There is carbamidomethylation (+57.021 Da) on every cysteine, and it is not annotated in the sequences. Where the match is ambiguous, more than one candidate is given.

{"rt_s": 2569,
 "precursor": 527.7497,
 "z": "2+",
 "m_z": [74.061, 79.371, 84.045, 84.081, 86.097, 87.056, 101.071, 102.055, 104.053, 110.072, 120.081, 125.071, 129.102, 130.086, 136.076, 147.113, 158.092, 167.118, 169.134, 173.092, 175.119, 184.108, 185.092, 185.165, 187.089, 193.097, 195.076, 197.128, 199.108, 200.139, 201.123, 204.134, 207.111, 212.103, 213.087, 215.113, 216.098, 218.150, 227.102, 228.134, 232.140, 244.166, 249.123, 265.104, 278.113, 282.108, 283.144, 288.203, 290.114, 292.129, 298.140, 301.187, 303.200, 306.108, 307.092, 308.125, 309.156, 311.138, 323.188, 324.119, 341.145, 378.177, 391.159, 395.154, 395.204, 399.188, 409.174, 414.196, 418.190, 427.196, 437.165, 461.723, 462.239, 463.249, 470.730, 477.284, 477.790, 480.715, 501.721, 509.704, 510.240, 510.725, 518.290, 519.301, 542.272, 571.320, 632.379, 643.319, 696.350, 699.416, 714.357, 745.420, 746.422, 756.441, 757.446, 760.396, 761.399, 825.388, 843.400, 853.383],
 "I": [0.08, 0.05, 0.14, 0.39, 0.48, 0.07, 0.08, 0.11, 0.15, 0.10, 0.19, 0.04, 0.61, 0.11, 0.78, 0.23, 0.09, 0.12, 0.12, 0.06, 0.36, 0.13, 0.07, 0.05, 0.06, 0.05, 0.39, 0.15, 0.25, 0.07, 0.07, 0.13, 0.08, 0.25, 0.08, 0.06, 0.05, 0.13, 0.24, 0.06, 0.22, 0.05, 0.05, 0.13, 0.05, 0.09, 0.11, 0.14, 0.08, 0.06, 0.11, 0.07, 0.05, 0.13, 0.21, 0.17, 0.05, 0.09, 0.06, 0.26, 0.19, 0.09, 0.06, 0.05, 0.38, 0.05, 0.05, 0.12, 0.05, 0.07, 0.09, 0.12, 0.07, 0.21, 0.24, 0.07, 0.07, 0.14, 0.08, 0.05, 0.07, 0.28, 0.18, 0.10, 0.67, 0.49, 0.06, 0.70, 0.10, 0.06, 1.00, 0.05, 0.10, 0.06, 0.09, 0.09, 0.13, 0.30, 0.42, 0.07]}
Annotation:
y1 +R 175.119
y2 +G 232.140
y3 +Y 395.204
y4 +F 542.272
y5 +T 643.319
y6 +A 714.357
y7 +E 843.400
y8^2 +P 470.730
b2 +NP 212.103
b3 +E 341.145
y1-NH3 158.092
y2-NH3 215.113
y3-NH3 378.177
y6-H2O 696.350
y7-H2O 825.388
y8-H2O^2 461.723
b2-NH3 195.076
b3-NH3 324.119
b4-NH3 395.154
a1 87.056
a2 184.108
internal AT 173.092
internal PE-CO 199.108
internal PE 227.102
internal TF 249.123
internal FY-CO 283.144
internal PEA 298.140
internal FY 311.138
internal PEAT 399.188
T immonium 74.061
E-H2O immonium 84.045
E immonium 102.055
F immonium 120.081
Y immonium 136.076
Peptide call: NPEATFYGR (99%)
Modifications: none; Explained intensity: 52%; Backbone bonds with an ion: 8 of 8; From protein: Protein UmuD (PBR_2646, D8DX23); Protein positions: 48-56; Neutral mass: 1053.485 Da

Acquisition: Sample from Segatella baroniae B14. Prevotella bryantii B14 was grown anaerobically with or without monensin (ethanol vehicle control) and sampled over 72 h for label-free proteomics. The design compares monensin-treated and control cultures across time points, with triplicate cultures. Sample details: strain: B14; material: cells; medium: M2-B. The peptides result from digestion with trypsin. Which instrument and fragmentation? Q Exactive HF and HCD.